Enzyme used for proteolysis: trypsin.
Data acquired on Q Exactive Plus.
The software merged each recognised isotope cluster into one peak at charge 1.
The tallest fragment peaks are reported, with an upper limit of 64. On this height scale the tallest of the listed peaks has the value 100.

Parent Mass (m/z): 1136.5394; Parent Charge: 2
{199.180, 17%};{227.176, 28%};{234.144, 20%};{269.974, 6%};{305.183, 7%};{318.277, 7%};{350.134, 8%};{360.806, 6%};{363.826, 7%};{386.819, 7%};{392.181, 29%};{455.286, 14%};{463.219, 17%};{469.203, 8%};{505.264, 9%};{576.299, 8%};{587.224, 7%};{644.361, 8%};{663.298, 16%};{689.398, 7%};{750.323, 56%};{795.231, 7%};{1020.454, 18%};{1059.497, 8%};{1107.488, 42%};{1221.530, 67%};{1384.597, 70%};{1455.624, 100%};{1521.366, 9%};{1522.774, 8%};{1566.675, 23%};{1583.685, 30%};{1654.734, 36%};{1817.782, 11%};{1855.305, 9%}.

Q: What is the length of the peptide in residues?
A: 21 residues long.

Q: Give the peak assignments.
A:
ion	m/z
y(2)	234.14
y(3)	305.18
y(6)	663.30
y(7)	750.32
y(10)	1020.45
y(11)	1107.49
y(12)	1221.53
y(13)	1384.60
y(14)	1455.62
y(15)	1583.69
y(16)	1654.73
y(17)	1817.78
b(2)	227.18
b(4)	455.29
b(6)	689.40
b(14)	1522.77
y(15)-NH3	1566.68
a(2)	199.18
internal DYA	350.13
internal LDY	392.18
internal LDYA	463.22
internal LLDY	505.26

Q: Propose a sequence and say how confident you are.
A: LLLDYAQAYNSGNVSDDQASK, 99%

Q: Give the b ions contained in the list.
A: b2, b4, b6 and b14.